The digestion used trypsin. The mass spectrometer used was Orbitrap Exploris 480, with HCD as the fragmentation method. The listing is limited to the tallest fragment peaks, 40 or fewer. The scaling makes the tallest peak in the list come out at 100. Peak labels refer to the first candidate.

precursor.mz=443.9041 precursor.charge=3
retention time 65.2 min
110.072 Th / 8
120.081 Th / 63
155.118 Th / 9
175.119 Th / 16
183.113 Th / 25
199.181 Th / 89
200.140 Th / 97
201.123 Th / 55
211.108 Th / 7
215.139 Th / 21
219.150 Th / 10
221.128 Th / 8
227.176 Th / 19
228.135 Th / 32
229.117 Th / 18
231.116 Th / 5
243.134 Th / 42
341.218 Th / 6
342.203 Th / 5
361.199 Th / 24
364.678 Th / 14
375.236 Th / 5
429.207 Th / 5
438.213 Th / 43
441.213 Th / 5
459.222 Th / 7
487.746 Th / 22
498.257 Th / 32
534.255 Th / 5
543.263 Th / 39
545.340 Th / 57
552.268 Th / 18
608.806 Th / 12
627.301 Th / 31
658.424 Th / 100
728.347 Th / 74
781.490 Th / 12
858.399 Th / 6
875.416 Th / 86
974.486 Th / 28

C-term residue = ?
Arginine (R)

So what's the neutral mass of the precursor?
Using (m/z − 1.00728) × 3, the mass is 1328.690 Da.

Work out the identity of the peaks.
175.12 [y1], 361.20 [y2], 498.26 [y3], 627.30 [y4], 728.35 [y5], 364.68 [y5²⁺], 875.42 [y6], 438.21 [y6²⁺], 974.49 [y7], 487.75 [y7²⁺], 552.27 [y8²⁺], 608.81 [y9²⁺], 227.18 [b2], 858.40 [y6-NH3], 429.21 [y6-H2O²⁺], 543.26 [y8-H2O²⁺], 199.18 [a2], 201.12 [int(EV-CO)], 211.11 [int(EV-H2O)], 215.14 [int(LE-CO)], 229.12 [int(EV)], 243.13 [int(LE)], 342.20 [int(LEV)], 110.07 [immonium H], 120.08 [immonium F]

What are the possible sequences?
LLEVFTEHWR
ID confidence: 99%
Apparently also in the isolation window: NILGILSR (2+), giving 228.14 [b2], 341.22 [b3], 375.24 [y3], 545.34 [y5], 658.42 [y6]